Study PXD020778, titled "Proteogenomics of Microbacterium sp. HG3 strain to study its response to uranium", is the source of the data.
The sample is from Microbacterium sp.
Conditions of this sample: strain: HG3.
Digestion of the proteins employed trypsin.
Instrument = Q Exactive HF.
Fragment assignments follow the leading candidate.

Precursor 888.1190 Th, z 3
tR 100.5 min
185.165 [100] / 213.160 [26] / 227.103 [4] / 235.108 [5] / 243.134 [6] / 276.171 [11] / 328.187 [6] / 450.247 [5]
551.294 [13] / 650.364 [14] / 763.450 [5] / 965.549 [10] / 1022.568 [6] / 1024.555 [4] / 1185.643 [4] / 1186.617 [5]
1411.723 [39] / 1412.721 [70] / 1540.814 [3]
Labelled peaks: 450.247 y4 | 551.294 y5 +T | 650.364 y6 +V | 763.450 y7 +L | 965.549 y9 +TT | 1022.568 y10 +G | 1185.643 y11 +Y | 1411.723 y13 +PE | 213.160 b2 +LV | 328.187 b3 +D | 185.165 a2 | 227.103 internal PE | 235.108 internal SF | 243.134 internal LE | 276.171 internal FK
Proposed peptides:
1. LVDGDSFLEFKPEYGTTLVTGFAR (prob. 90%)
Mods: none | Elemental formula: C123H184N28O38 | Theoretical neutral mass: 2661.3326 Da | Explained intensity: 75% | Bonds covered: 10 of 23 | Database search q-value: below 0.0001 | Residues the ladder does not order: L1-V2, G4-K11, P12-E13, G21-R24